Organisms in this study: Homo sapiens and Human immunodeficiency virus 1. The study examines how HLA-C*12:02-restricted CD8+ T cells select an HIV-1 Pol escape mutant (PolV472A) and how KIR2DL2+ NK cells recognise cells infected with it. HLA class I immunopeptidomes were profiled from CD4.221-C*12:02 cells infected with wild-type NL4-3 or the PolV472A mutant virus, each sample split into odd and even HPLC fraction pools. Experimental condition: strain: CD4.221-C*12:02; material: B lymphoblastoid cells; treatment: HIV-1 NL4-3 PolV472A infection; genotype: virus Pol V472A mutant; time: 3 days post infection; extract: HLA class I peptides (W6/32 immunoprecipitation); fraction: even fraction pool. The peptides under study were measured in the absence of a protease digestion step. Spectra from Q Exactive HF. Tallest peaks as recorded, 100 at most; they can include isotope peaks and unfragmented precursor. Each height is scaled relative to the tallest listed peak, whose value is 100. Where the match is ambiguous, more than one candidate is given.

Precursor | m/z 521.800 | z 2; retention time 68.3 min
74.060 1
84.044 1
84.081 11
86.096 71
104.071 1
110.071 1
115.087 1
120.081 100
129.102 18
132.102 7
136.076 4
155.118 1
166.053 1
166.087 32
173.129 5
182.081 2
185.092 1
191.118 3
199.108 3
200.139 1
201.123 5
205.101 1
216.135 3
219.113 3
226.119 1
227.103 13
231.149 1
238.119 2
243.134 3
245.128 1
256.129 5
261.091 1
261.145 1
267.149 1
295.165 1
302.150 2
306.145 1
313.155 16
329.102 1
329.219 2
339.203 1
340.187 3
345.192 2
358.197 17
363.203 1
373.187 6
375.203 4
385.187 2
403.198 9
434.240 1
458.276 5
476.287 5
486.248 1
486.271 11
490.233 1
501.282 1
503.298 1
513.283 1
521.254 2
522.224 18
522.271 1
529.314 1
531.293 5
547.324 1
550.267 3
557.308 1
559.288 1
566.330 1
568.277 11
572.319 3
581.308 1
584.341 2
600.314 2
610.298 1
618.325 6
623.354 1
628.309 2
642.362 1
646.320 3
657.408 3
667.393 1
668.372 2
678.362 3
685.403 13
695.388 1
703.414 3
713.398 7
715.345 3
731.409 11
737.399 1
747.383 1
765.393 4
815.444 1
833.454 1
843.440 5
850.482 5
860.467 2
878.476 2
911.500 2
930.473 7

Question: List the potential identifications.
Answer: KAPGFALPEL
Estimated probability: 0.99

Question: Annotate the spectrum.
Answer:
120.081,imm F
86.096,imm L/I
358.197,y3
685.403,b7
227.103,int PE
84.081,imm K-NH3
486.271,int PGFAL
132.102,y1
373.187,int APGF
340.187,y3-H2O
243.134,y2-H2O
199.108,int PE-CO
572.319,b6
657.408,a7
191.118,int FA-CO
219.113,int FA
911.500,b9
302.150,int PGF
668.372,b7-NH3
200.139,b2
261.145,y2
667.393,b7-H2O
84.044,imm E-H2O
226.119,int APG
513.283,precursor-NH3(2+)
501.282,b5
Looks chimeric with: ISKFPSAFF, charge 2, m/z 522.28; its peaks: y1 166.087, b2 201.123, y2 313.155, b3 329.219, b4 476.287, y5 568.277, y6 715.345, b7 731.409, y7 843.440, b8 878.476, y8 930.473